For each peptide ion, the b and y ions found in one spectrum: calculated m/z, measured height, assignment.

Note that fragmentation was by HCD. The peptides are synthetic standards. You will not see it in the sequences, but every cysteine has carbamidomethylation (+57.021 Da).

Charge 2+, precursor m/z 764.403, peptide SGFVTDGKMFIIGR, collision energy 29
175.119 ... 66 "y1"
232.140 ... 16 "y2"
292.129 ... 97 "b3"
345.224 ... 23 "y3"
569.308 ... 27 "y10++"
605.377 ... 18 "y5"
618.842 ... 34 "y11++"
677.347 ... 12 "b13++"
692.376 ... 23 "y12++"
736.417 ... 44 "y6"
921.534 ... 37 "y8"
1036.561 ... 49 "y9"
1137.609 ... 100 "y10"

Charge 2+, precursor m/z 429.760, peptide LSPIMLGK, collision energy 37
147.113 ... 21 "y1"
201.123 ... 30 "b2"
204.134 ... 91 "y2"
298.176 ... 14 "b3"
317.218 ... 75 "y3"
329.701 ... 38 "y6++"
373.217 ... 1 "y7++"
411.260 ... 1 "b4"
448.259 ... 100 "y4"
542.301 ... 3 "b5"
561.343 ... 45 "y5"
658.396 ... 27 "y6"
745.428 ... 5 "y7"

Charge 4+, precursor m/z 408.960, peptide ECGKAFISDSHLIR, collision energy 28
175.119 ... 15 "y1"
269.677 ... 14 "y4++"
288.203 ... 15 "y2"
313.193 ... 28 "y5++"
363.201 ... 1 "y9+++"
370.706 ... 12 "y6++"
401.287 ... 29 "y3"
414.222 ... 100 "y7++"
429.579 ... 3 "y11+++"
448.586 ... 8 "y12+++"
470.764 ... 33 "y8++"
501.929 ... 5 "y13+++"
538.346 ... 11 "y4"
544.298 ... 10 "y9++"
579.817 ... 6 "y10++"
625.378 ... 12 "y5"
740.405 ... 7 "y6"
827.437 ... 21 "y7"
940.521 ... 3 "y8"

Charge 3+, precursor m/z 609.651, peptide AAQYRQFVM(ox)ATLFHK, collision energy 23
136.074 ... 8 "imm(Y)"
143.081 ... 31 "b2"
147.113 ... 23 "y1"
271.140 ... 19 "b3"
284.172 ... 10 "y2"
358.708 ... 10 "y6++"
359.685 ... 6 "b6++"
431.240 ... 15 "y3"
432.226 ... 38 "y7++"
433.219 ... 46 "b7++"
434.203 ... 6 "b4"
481.760 ... 18 "y8++"
482.754 ... 51 "b8++"
544.324 ... 15 "y4"
555.294 ... 7 "y9++"
556.271 ... 62 "b9++"
590.305 ... 11 "b5"
591.790 ... 14 "b10++"
619.324 ... 7 "y10++"
642.314 ... 9 "b11++"
645.372 ... 34 "y5"
697.374 ... 31 "y11++"
716.409 ... 51 "y6"
718.363 ... 16 "b6"
778.906 ... 100 "y12++"
840.919 ... 15 "b14++"
842.935 ... 83 "y13++"
863.444 ... 78 "y7"
865.432 ... 39 "b7"
878.454 ... 11 "y14++"
962.513 ... 11 "y8"
964.500 ... 17 "b8"

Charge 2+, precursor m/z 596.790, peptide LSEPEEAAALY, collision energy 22
182.081 ... 100 "y1"
201.123 ... 6 "b2"
295.165 ... 38 "y2"
330.166 ... 2 "b3"
366.202 ... 6 "y3"
437.239 ... 5 "y4"
508.277 ... 5 "y5"
556.261 ... 2 "b5"
685.304 ... 7 "b6"
756.341 ... 8 "b7"
827.378 ... 23 "b8"
863.415 ... 3 "y8"
898.415 ... 83 "b9"
1011.499 ... 31 "b10"

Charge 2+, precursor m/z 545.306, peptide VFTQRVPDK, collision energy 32
147.113 ... 75 "y1"
247.144 ... 32 "b2"
262.140 ... 10 "y2"
316.679 ... 2 "b5++"
348.192 ... 4 "b3"
359.193 ... 41 "y3"
366.214 ... 2 "b6++"
371.714 ... 2 "y6++"
414.740 ... 1 "b7++"
422.238 ... 35 "y7++"
458.261 ... 5 "y4"
472.253 ... 1 "b8++"
495.772 ... 69 "y8++"
614.362 ... 9 "y5"
632.352 ... 25 "b5"
731.420 ... 24 "b6"
742.421 ... 18 "y6"
843.468 ... 100 "y7"
943.500 ... 23 "b8"
990.537 ... 23 "y8"

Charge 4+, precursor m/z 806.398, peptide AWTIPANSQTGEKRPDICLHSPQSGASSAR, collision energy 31
175.119 ... 3 "y1"
258.124 ... 27 "b2"
333.188 ... 1 "y3"
359.171 ... 32 "b3"
420.220 ... 1 "y4"
430.715 ... 5 "y9++"
472.255 ... 1 "b4"
474.231 ... 1 "y10++"
542.760 ... 2 "y11++"
548.279 ... 1 "y6"
635.311 ... 4 "y7"
656.334 ... 1 "y18+++"
735.860 ... 4 "y14++"
752.038 ... 1 "y21+++"
763.369 ... 2 "y8"
793.373 ... 1 "y15++"
794.724 ... 1 "y22+++"
823.735 ... 2 "y23+++"
841.420 ... 1 "b8"
841.899 ... 1 "y16++"
860.422 ... 28 "y9"
861.749 ... 7 "y24+++"
863.427 ... 2 "b23+++"
876.937 ... 1 "b16++"
885.428 ... 6 "y25+++"
892.438 ... 1 "b24+++"
917.779 ... 100 "y26+++"
919.950 ... 2 "y17++"
933.479 ... 1 "b17++"
947.454 ... 19 "y10"
955.474 ... 6 "y27+++"
983.997 ... 3 "y18++"
989.156 ... 4 "y28+++"
1048.519 ... 2 "y19++"
1070.526 ... 1 "b10"
1077.029 ... 4 "y20++"
1084.513 ... 4 "y11"
1127.548 ... 5 "b11"
1127.553 ... 5 "y21++"
1191.583 ... 2 "y22++"
1197.597 ... 1 "y12"
1235.099 ... 3 "y23++"
1292.120 ... 3 "y24++"
1327.639 ... 1 "y25++"
1376.165 ... 4 "y26++"
1470.712 ... 2 "y14"

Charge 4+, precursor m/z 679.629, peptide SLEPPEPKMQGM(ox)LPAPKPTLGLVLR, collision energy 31
175.119 ... 5 "y1"
201.123 ... 75 "b2"
250.681 ... 1 "y4++"
288.203 ... 1 "y2"
330.166 ... 17 "b3"
387.271 ... 2 "y3"
421.271 ... 6 "y12+++"
427.219 ... 2 "b4"
434.784 ... 21 "y8++"
498.832 ... 1 "y9++"
500.355 ... 2 "y4"
547.358 ... 15 "y10++"
557.377 ... 9 "y5"
582.877 ... 2 "y11++"
631.403 ... 41 "y12++"
656.049 ... 1 "y18+++"
670.461 ... 4 "y6"
687.945 ... 5 "y13++"
688.400 ... 24 "y19+++"
731.415 ... 1 "y20+++"
761.463 ... 1 "y14++"
763.766 ... 26 "y21+++"
771.509 ... 4 "y7"
789.974 ... 4 "y15++"
796.117 ... 100 "y22+++"
839.131 ... 7 "y23+++"
854.003 ... 3 "y16++"
868.561 ... 28 "y8"
919.523 ... 2 "y17++"
996.656 ... 1 "y9"
1032.097 ... 7 "y19++"
1093.709 ... 7 "y10"
1145.145 ... 2 "y21++"
1164.746 ... 1 "y11"
1261.799 ... 4 "y12"

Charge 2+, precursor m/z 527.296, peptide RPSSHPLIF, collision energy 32
166.086 ... 8 "y1"
279.170 ... 12 "y2"
283.146 ... 15 "b5++"
331.672 ... 26 "b6++"
341.193 ... 1 "b3"
388.214 ... 96 "b7++"
392.254 ... 1 "y3"
428.225 ... 3 "b4"
444.756 ... 27 "b8++"
489.307 ... 7 "y4"
565.284 ... 100 "b5"
662.337 ... 1 "b6"
775.421 ... 17 "b7"
897.483 ... 1 "y8"

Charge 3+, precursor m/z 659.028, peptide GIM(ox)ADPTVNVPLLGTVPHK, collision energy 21
147.113 ... 3 "y1"
171.113 ... 11 "b2"
318.148 ... 30 "b3"
376.227 ... 1 "y7++"
381.224 ... 9 "y3"
389.185 ... 8 "b4"
480.293 ... 2 "y4"
481.295 ... 50 "y9++"
504.212 ... 32 "b5"
530.829 ... 3 "y10++"
581.341 ... 6 "y5"
587.851 ... 3 "y11++"
637.385 ... 7 "y12++"
638.362 ... 24 "y6"
687.909 ... 1 "y13++"
702.313 ... 3 "b7"
736.435 ... 100 "y14++"
751.446 ... 7 "y7"
793.949 ... 23 "y15++"
801.381 ... 6 "b8"
829.467 ... 38 "y16++"
864.530 ... 13 "y8"
902.985 ... 28 "y17++"
914.985 ... 1 "b18++"
915.424 ... 16 "b9"
961.583 ... 52 "y9"
1014.492 ... 12 "b10"
1060.651 ... 3 "y10"
1174.694 ... 5 "y11"
1224.629 ... 2 "b12"
1273.763 ... 1 "y12"

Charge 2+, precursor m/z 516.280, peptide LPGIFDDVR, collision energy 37
175.119 ... 14 "y1"
211.144 ... 5 "b2"
268.166 ... 24 "b3"
274.187 ... 100 "y2"
381.250 ... 1 "b4"
389.214 ... 14 "y3"
459.738 ... 20 "y8++"
504.241 ... 11 "y4"
651.310 ... 48 "y5"
758.372 ... 1 "b7"
764.394 ... 17 "y6"
821.415 ... 80 "y7"
918.468 ... 19 "y8"

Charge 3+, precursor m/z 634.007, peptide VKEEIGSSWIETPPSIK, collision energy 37
147.113 ... 6 "y1"
228.171 ... 5 "b2"
260.197 ... 4 "y2"
271.171 ... 9 "y5++"
321.695 ... 1 "y6++"
347.229 ... 7 "y3"
357.213 ... 4 "b3"
444.282 ... 27 "y4"
486.256 ... 6 "b4"
508.756 ... 1 "b9++"
541.334 ... 100 "y5"
579.314 ... 1 "y10++"
599.340 ... 6 "b5"
642.382 ... 26 "y6"
651.340 ... 1 "y12++"
656.361 ... 2 "b6"
743.393 ... 3 "b7"
771.425 ... 22 "y7"
777.396 ... 1 "b14++"
830.425 ... 6 "b8"
884.509 ... 9 "y8"
1016.505 ... 6 "b9"
1070.588 ... 1 "y9"
1129.589 ... 1 "b10"
1258.631 ... 1 "b11"
1301.674 ... 1 "y12"

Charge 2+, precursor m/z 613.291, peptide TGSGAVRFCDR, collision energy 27
159.076 ... 9 "b2"
175.119 ... 100 "y1"
246.108 ... 6 "b3"
290.146 ... 4 "y2"
374.167 ... 7 "b5"
450.177 ... 5 "y3"
473.235 ... 5 "b6"
526.235 ... 4 "b10++"
534.256 ... 5 "y9++"
562.767 ... 7 "y10++"
597.245 ... 17 "y4"
629.337 ... 7 "b7"
1051.463 ... 90 "b10"

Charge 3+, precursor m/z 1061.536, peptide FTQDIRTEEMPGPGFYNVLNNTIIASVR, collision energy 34
175.119 ... 37 "y1"
249.123 ... 7 "b2"
274.187 ... 9 "y2"
361.219 ... 23 "y3"
377.182 ... 6 "b3"
432.257 ... 35 "y4"
492.209 ... 7 "b4"
545.341 ... 45 "y5"
658.425 ... 23 "y6"
759.472 ... 21 "y7"
761.394 ... 12 "b6"
873.515 ... 29 "y8"
889.483 ... 7 "y16++"
966.521 ... 18 "y18++"
987.558 ... 73 "y9"
991.484 ... 14 "b8"
1100.642 ... 100 "y10"
1120.527 ... 63 "b9"
1199.711 ... 27 "y11"
1251.567 ... 83 "b10"
1289.658 ... 8 "y23++"
1313.754 ... 32 "y12"
1405.642 ... 29 "b12"
1476.817 ... 23 "y13"
1559.716 ... 6 "b14"